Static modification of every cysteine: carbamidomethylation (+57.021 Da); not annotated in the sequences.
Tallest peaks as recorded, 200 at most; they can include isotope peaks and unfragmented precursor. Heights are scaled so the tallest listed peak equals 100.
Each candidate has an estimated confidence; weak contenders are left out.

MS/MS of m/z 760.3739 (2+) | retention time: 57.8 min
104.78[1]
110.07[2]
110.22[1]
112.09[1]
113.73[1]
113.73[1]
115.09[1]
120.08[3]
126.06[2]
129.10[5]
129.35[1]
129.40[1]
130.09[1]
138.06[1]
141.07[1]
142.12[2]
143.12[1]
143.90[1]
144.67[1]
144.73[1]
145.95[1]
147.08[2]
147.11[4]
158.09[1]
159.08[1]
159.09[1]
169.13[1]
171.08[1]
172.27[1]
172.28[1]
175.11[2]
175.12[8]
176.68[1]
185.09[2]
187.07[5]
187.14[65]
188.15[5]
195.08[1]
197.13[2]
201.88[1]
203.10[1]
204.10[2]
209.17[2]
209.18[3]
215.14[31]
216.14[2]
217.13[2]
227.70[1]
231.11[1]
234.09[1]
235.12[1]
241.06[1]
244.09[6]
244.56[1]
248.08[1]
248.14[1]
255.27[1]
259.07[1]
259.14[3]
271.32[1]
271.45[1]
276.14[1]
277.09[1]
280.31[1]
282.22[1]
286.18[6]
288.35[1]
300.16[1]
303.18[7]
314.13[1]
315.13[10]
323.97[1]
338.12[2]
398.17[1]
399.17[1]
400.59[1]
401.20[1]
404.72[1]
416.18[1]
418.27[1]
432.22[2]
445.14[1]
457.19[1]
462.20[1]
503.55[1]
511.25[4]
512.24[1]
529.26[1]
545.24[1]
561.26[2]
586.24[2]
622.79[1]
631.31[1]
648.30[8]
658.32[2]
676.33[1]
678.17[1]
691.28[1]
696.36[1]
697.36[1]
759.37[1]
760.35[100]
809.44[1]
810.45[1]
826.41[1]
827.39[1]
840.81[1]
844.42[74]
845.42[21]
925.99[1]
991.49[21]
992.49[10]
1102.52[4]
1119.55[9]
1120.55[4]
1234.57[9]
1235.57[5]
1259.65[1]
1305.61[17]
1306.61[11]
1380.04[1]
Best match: TIADQFPVSEEGAR (confidence 99%)
Modifications: none
Elemental formula: C65H102N18O24
Calculated mass: 1518.7314 Da
Order taken from the database: T1-I2, P7-V8, G12-A13
Peak labels: 175.12 [y1] | 303.18 [y3] | 432.22 [y4] | 561.26 [y5] | 648.30 [y6] | 844.42 [y8] | 991.49 [y9] | 1119.55 [y10] | 1234.57 [y11] | 1305.61 [y12] | 215.14 [b2] | 286.18 [b3] | 401.20 [b4] | 529.26 [b5] | 676.33 [b6] | 158.09 [y1-NH3] | 826.41 [y8-H2O] | 827.39 [y8-NH3] | 1102.52 [y10-NH3] | 197.13 [b2-H2O] | 511.25 [b5-H2O] | 512.24 [b5-NH3] | 658.32 [b6-H2O] | 187.14 [a2] | 159.08 [int(AD-CO)] | 187.07 [int(AD)] | 244.09 [int(DQ)] | 248.14 [int(QF-CO)] | 276.14 [int(QF)] | 300.16 [int(IAD)] | 315.13 [int(ADQ)] | 462.20 [int(ADQF)] | 112.09 [Imm-R-NH3] | 120.08 [Imm-F] | 188.15 [a2 13C] | 216.14 [b2 13C] | 845.42 [y8 13C] | 992.49 [y9 13C] | 1120.55 [y10 13C] | 1235.57 [y11 13C] | 1306.61 [y12 13C]

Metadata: Enzyme used for proteolysis: trypsin. Recorded on Q Exactive.